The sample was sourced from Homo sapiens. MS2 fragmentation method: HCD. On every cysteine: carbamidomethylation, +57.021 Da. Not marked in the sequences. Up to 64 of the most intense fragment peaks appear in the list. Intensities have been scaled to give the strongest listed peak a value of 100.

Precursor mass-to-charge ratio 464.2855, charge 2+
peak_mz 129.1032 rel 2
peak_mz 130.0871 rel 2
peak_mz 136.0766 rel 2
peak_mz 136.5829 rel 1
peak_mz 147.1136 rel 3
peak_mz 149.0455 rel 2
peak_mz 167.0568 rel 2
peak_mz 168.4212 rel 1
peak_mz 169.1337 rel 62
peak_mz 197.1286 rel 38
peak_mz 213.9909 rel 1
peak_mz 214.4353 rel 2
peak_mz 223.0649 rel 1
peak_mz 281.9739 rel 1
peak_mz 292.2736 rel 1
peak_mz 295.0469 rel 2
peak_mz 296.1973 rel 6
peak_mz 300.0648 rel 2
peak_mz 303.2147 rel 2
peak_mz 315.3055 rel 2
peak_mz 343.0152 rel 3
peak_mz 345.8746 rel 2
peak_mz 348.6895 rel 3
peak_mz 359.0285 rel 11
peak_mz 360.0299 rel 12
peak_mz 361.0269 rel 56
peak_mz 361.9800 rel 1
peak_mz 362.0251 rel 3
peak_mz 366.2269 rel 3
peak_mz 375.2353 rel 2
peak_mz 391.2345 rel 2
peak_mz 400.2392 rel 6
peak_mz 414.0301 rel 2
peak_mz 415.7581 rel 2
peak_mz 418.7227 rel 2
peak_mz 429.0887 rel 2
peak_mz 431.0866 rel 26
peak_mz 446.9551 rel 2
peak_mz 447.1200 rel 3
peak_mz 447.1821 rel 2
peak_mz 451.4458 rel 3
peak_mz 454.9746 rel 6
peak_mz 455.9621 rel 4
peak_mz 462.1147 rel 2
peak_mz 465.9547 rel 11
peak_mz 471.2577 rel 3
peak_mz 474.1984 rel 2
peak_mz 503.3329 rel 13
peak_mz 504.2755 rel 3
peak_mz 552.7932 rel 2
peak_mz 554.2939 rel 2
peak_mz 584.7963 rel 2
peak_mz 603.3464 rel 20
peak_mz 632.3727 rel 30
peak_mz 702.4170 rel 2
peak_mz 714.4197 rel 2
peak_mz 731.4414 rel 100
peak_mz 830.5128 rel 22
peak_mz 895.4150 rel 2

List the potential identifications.
* PVVESLRK [high]

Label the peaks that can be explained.
129.1032 [y1-H2O]; 130.0871 [y1-NH3]; 147.1136 [y1]; 169.1337 [a2]; 197.1286 [b2]; 296.1973 [b3]; 303.2147 [y2]; 366.2269 [y6++]; 391.2345 [b7++]; 415.7581 [y7++]; 503.3329 [y4]; 632.3727 [y5]; 714.4197 [y6-NH3]; 731.4414 [y6]; 830.5128 [y7]

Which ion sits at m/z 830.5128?
m/z 830.5128 is due to y7, that is, the last 7 residues (VVESLRK), charge 1+.

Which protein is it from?
Ribulose-phosphate 3-epimerase (RPE, Q96AT9), residues 52 to 59; the same sequence is also encoded elsewhere (other genes: 1).

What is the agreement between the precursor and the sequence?
Calculated m/z 464.2847 implies an error of +1.6 ppm.

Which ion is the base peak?
m/z 731.4414 is assigned as y6, that is, the last 6 residues (VESLRK), charge 1+.